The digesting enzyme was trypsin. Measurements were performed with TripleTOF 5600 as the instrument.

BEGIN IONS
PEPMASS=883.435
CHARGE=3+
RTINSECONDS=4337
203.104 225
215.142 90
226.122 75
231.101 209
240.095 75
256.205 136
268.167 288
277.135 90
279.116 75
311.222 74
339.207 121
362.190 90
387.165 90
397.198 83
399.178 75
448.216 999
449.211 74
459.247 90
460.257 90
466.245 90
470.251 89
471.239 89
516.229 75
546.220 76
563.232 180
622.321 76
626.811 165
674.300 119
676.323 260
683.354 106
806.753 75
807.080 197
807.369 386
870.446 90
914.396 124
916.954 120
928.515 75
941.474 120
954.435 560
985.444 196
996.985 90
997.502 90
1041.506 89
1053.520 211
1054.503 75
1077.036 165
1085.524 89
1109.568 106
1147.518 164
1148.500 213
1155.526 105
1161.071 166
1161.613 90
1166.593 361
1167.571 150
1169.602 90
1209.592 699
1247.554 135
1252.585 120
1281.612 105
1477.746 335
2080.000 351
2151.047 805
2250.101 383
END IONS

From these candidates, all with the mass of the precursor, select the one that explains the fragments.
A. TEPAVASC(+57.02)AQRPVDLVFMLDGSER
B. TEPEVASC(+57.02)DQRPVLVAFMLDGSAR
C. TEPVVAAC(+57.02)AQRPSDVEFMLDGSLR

A; TEPAVASC(+57.02)AQRPVDLVFMLDGSER.

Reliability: confident
Ions assigned: a2 203.104, b2 231.101, int(PAV) 268.167, int(FM) 279.116, y4 448.216, y5-NH3 546.220, y5 563.232, y6 676.323, y7 807.369, y16 2+ 916.954, y8 954.435, y17 2+ 996.985, y9 1053.520, y21 2+ 1161.071, y10 1166.593, y22 2+ 1209.592, y11 1281.612, y13 1477.746, y18 2080.000, y19 2151.047, y20 2250.101